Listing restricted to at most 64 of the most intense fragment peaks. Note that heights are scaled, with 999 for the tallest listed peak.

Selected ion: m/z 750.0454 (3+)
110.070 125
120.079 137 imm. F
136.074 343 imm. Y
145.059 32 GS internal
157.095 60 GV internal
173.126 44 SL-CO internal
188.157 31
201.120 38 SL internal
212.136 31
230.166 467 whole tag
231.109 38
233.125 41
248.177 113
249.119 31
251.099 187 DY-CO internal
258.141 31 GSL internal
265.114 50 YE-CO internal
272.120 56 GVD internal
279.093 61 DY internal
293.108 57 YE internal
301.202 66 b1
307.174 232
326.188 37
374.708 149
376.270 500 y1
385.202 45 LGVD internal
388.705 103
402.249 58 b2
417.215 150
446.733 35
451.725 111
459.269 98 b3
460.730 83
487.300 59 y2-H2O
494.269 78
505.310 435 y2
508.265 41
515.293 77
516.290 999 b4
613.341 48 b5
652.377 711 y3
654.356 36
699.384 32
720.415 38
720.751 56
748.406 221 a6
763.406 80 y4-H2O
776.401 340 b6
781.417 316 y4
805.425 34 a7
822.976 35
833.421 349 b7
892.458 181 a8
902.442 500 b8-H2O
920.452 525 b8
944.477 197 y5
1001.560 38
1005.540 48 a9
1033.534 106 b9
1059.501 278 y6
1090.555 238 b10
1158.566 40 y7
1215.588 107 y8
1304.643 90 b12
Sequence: [+229.1629]-ATGGPYGSLGVDYEFEK[+229.1629] 0.99
Chemical formula: C97[13C]8H156N20[15N]2O32; Share of listed intensity explained: 83%; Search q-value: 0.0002; Protein match: Heat shock 70 kDa protein 12A (Hspa12a, Q8K0U4); Protein's organism: Mus musculus; Stretches of unproven order: none

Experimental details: Species of origin: Mus musculus. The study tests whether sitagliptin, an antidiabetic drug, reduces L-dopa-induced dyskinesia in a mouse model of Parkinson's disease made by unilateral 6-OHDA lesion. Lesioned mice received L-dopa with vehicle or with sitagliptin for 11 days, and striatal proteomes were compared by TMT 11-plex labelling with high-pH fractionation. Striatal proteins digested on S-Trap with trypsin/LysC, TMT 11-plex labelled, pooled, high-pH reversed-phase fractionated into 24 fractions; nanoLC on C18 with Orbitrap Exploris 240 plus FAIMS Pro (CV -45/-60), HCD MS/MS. Recorded for this sample: run type: fraction series; material: striatum; mixed conditions: vehicle + L-dopa and sitagliptin + L-dopa; fraction: fraction 09. Protease: trypsin. Recorded with HCD fragmentation (instrument: Orbitrap Exploris 240).